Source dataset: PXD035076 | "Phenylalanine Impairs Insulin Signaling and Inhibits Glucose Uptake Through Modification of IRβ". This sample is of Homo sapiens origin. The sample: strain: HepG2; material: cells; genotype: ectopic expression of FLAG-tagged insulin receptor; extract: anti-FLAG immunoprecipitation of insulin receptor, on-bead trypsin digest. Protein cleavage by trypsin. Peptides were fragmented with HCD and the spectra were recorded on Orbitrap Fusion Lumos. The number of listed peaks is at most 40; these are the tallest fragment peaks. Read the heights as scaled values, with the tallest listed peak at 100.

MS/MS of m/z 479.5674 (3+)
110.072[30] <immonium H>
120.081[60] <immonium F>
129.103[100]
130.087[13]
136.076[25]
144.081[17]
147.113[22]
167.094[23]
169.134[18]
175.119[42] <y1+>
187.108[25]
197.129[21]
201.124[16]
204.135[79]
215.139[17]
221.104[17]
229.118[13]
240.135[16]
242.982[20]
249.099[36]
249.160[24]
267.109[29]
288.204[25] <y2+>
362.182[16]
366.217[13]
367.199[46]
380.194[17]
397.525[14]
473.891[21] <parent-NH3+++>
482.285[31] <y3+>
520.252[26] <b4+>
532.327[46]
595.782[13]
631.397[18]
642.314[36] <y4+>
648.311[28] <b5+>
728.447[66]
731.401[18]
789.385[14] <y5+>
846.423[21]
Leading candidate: SRFEQFC[Carbamidomethyl]H[Carbamidomethyl]LR - fairly confident
Modified residues: carbamidomethylation on C7 and carbamidomethylation on H8
Mass error: +1.7 ppm
Protein match: Insulin receptor substrate 4 (IRS4, O14654)
Organism: Homo sapiens
Residues whose order the peaks leave open: S1-E4